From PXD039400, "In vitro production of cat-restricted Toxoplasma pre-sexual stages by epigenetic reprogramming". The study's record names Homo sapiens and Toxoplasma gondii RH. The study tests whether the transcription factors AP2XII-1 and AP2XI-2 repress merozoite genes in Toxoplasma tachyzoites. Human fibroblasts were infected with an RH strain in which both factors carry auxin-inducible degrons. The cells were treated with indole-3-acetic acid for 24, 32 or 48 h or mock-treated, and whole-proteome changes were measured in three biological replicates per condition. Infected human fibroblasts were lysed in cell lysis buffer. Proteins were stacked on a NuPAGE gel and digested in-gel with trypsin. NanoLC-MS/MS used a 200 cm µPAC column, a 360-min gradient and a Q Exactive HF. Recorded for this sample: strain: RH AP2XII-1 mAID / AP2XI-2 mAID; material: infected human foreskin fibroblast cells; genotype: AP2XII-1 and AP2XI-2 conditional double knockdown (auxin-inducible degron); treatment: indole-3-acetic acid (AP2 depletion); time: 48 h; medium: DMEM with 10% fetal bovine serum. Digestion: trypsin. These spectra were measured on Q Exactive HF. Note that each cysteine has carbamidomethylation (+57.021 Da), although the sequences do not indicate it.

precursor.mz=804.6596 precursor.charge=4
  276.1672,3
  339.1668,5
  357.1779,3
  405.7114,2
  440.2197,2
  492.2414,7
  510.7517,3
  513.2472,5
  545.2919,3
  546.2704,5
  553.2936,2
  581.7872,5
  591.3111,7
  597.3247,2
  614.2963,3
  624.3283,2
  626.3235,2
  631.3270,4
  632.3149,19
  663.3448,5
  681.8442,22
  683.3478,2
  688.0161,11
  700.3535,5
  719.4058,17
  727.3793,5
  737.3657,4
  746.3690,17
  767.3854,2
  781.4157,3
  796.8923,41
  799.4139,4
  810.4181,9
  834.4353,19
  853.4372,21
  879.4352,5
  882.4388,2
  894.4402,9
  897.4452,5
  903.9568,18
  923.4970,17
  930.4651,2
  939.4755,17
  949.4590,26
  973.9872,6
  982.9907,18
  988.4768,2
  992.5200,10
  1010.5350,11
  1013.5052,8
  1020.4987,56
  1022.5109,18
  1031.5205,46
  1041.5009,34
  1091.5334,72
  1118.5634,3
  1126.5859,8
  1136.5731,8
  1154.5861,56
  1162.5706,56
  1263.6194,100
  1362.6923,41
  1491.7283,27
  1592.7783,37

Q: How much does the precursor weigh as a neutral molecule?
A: It comes to 3214.609 Da, via (m/z − 1.00728) × 4.

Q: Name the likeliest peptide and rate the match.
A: GSSPVTIHDFLPSATLTEVTAAADDKVSETR, secure

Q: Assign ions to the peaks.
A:
276.1672,y2
357.1779,int(PSAT)
492.2414,y4
510.7517,y9^2
513.2472,int(IHDF)
546.2704,y10^2
581.7872,y11^2
591.3111,y5
626.3235,b12^2
632.3149,y12^2
663.3448,int(PVTIHD)
681.8442,y13^2
688.0161,y20^3
719.4058,y6
737.3657,y14-H2O^2
746.3690,y14^2
796.8923,y15^2
834.4353,y7
853.4372,y16^2
894.4402,b9
903.9568,y17^2
930.4651,y18-H2O^2
939.4755,y18^2
949.4590,y8
973.9872,y19-H2O^2
982.9907,y19^2
1013.5052,a10
1020.4987,y9
1022.5109,y20-H2O^2
1031.5205,y20^2
1041.5009,b10
1091.5334,y10
1126.5859,a11
1136.5731,b11-H2O
1154.5861,b11
1162.5706,y11
1263.6194,y12
1362.6923,y13
1491.7283,y14
1592.7783,y15

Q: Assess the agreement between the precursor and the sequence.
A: The error is +3.1 ppm, given a calculated m/z of 804.6571.

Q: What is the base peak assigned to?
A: m/z: 1263.6194 | Ion: y12 | Description: the last 12 residues (TAAADDKVSETR), charge 1+

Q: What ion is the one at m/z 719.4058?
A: That peak, m/z 719.4058, is y6: the last 6 residues (KVSETR), charge 1+.

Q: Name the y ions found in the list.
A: y2, y4, y5, y6, y7, y8, y9, y10, y11, y12, y13, y14, y15, y16, y17, y18, y19 and y20.